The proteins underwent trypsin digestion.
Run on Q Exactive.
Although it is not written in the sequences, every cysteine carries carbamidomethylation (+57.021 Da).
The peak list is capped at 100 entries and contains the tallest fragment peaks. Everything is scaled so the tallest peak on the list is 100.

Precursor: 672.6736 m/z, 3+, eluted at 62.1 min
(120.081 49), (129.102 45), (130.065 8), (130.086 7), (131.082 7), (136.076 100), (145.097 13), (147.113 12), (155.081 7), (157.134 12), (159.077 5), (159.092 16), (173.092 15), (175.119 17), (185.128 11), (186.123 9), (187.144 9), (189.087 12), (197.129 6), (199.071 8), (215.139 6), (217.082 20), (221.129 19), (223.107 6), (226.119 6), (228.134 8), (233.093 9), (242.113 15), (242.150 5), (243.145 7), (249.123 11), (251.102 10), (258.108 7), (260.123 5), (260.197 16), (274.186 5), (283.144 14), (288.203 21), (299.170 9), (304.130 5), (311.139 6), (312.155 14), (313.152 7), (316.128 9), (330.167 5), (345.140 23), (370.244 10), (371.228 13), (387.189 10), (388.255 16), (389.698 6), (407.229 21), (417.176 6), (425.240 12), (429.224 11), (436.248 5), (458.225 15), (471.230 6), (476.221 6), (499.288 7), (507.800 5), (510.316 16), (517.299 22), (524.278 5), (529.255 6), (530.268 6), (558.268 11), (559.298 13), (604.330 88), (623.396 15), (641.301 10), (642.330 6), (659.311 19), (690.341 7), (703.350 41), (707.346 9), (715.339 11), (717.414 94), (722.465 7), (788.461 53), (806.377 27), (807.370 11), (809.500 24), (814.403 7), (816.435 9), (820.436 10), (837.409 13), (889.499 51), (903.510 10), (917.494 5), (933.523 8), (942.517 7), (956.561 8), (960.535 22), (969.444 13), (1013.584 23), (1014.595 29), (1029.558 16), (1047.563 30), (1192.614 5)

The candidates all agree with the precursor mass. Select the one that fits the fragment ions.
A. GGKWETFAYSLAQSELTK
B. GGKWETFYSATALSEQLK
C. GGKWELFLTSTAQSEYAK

B, peptide GGKWETFYSATALSEQLK. b and y ions matched to peaks: 8 for A, 15 for B and 4 for C.

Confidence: 99%
Peak assignments: immonium F at 120.081, y1-18 at 129.102, y1-17 at 130.086, int SA-28 at 131.082, immonium Y at 136.076, int AT-28 at 145.097, y1 at 147.113, int AT-18 at 155.081, int AL-28 at 157.134, int SA at 159.077, immonium W at 159.092, int AT at 173.092, int AL at 185.128, int GK at 186.123, int SE-28 at 189.087, int SE-18 at 199.071, int SE at 217.082, int TF-28 at 221.129, int YS-28 at 223.107, b3-17 at 226.119, int YS-18 at 233.093, int SAT-18 at 242.113, int QL at 242.150, b3 at 243.145, int TF at 249.123, int YS at 251.102, int EQ at 258.108, int SAT at 260.123, y2 at 260.197, int FY-28 at 283.144, int FY at 311.139, int LSE-18 at 312.155, int WE at 316.128, int LSE at 330.167, int SEQ at 345.140, y3-18 at 370.244, y3-17 at 371.228, y3 at 388.255, int WET at 417.176, b4 at 429.224, y8-18^2 at 436.248, int LSEQ at 458.225, b8-18^2 at 476.221, y4-18 at 499.288, y4 at 517.299, a5 at 530.268, b5 at 558.268, y5 at 604.330, b6-18 at 641.301, b6 at 659.311, y6 at 717.414, b7 at 806.377, b7 iso1 at 807.370, y8 at 889.499, y9-18 at 942.517, y9 at 960.535, b8 at 969.444, y10-18 at 1029.558, y10 at 1047.563, y11-18 at 1192.614